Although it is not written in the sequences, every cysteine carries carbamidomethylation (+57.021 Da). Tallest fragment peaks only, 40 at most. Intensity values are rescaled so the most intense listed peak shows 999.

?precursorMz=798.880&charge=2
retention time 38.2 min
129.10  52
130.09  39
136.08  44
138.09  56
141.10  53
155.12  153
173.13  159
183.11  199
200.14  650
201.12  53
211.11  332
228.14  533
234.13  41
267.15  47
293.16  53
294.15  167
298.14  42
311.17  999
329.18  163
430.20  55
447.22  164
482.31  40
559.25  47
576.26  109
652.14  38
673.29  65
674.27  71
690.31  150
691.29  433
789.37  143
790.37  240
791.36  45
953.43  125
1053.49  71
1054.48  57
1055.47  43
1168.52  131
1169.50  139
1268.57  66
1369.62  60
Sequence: NLTVDTYVN[Deamidated]ENGEK
Reliability: almost certain
Competing matches: nothing close
PTMs: deamidation on N9; Protein match: Protein-glutamine gamma-glutamyltransferase 4 (TGM4, P49221); Position in protein: 301-314; Organism: Homo sapiens; Precursor neutral mass: 1595.745 Da
Matched peaks: 447.22 y4 | 576.26 y5 +E | 691.29 y6 +N[Deamidated] | 790.37 y7 +V | 953.43 y8 +Y | 1054.48 y9 +T | 1169.50 y10 +D | 1268.57 y11 +V | 1369.62 y12 +T | 228.14 b2 +NL | 329.18 b3 +T | 129.10 y1-H2O | 130.09 y1-NH3 | 430.20 y4-NH3 | 673.29 y6-H2O | 674.27 y6-NH3 | 211.11 b2-NH3 | 311.17 b3-H2O | 789.37 b7-H2O | 200.14 a2 | 173.13 internal-TV-CO | 183.11 internal-TV-H2O | 201.12 internal-TV | 136.08 Imm-Y

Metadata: Sample from Homo sapiens. The protease used was trypsin. Fragmented using HCD.